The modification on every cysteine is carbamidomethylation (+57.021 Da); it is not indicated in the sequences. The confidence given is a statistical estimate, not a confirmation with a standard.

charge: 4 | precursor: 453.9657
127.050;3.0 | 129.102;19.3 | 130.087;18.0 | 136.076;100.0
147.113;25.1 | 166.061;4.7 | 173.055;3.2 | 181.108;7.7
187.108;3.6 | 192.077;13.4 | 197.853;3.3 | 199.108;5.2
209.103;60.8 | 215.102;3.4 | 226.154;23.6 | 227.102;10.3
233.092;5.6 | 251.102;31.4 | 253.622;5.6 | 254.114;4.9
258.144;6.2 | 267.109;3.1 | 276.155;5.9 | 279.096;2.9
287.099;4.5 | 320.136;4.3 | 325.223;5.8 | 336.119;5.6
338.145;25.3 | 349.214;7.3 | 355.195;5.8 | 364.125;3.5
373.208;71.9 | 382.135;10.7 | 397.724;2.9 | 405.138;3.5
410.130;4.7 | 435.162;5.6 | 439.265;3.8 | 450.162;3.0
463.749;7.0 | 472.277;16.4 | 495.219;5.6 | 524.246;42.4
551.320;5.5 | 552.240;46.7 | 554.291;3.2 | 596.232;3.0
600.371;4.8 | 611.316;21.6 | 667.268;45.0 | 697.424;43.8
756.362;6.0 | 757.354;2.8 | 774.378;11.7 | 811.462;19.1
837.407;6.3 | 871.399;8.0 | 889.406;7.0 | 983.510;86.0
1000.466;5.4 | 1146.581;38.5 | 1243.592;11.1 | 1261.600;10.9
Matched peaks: y_1-H2O+ at 129.102; y_1-NH3+ at 130.087; Y immonium at 136.076; y_1+ at 147.113; GD internal at 173.055; a_2+ at 181.108; y_3++ at 187.108; PE-CO internal at 199.108; b_2+ at 209.103; DV internal at 215.102; PK internal at 226.154; PE internal at 227.102; DY-CO internal at 251.102; y_2-H2O+ at 258.144; HE internal at 267.109; y_2+ at 276.155; DY internal at 279.096; GDN internal at 287.099; b_3-H2O+ at 320.136; PKV internal at 325.223; DYG internal at 336.119; b_3+ at 338.145; y_6++ at 349.214; y_3-H2O+ at 355.195; HED-H2O internal at 364.125; y_3+ at 373.208; HED internal at 382.135; y_7-NH3++ at 397.724; b_4-H2O+ at 435.162; NPKV internal at 439.265; YGDN internal at 450.162; y_8++ at 463.749; y_4+ at 472.277; a_5+ at 524.246; PKVPE internal at 551.320; b_5+ at 552.240; y_5+ at 600.371; b_6+ at 667.268; y_6+ at 697.424; y_7+ at 811.462; y_15++ at 871.399; y_9+ at 983.510; y_10+ at 1146.581; y_11-H2O+ at 1243.592; y_11+ at 1261.600
Call: AHEDVDYGDNPKVPEK (prob. 99%)
Modifications: none | Precursor error: +0.6 ppm | Share of listed intensity explained: 88% | Bonds covered: 14 of 15 | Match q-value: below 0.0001 | Species: Sordaria macrospora | Neutral mass: 1811.834 Da

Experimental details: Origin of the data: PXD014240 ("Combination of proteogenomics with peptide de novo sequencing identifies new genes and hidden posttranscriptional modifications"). The biological source of the sample is Sordaria macrospora. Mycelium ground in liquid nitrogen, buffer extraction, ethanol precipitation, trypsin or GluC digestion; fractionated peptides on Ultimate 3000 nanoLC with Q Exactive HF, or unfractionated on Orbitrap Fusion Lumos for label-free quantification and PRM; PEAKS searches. Protein cleavage by trypsin.